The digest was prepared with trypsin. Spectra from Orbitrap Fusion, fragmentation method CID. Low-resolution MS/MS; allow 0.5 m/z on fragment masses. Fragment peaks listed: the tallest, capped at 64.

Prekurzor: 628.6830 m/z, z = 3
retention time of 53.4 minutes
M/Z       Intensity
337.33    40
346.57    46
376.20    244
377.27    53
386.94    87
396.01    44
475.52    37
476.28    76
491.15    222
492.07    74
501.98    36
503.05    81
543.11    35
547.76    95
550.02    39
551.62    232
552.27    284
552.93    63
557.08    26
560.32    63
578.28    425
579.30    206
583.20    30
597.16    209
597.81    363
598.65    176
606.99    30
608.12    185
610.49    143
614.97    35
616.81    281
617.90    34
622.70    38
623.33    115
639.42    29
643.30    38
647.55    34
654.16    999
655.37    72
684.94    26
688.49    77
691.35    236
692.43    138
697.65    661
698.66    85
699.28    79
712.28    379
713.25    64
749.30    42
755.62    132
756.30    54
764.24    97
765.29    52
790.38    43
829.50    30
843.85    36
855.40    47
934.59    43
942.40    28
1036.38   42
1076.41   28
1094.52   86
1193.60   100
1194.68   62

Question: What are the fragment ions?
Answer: 376.20: y1, 491.15: y2, 578.28: y3, 691.35: y4, 790.38: y5, 934.59: b5, 1094.52: b6, 547.76: b6++, 1193.60: b7, 597.81: b7++, 654.16: b8++, 697.65: b9++, 386.94: y5-H2O++, 377.27: y1 iso1, 492.07: y2 iso1, 579.30: y3 iso1, 692.43: y4 iso1, 1194.68: b7 iso1

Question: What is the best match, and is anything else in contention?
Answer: [TMT6plex]-YILEWC[Carbamidomethyl]VLSDK[TMT6plex] (secure)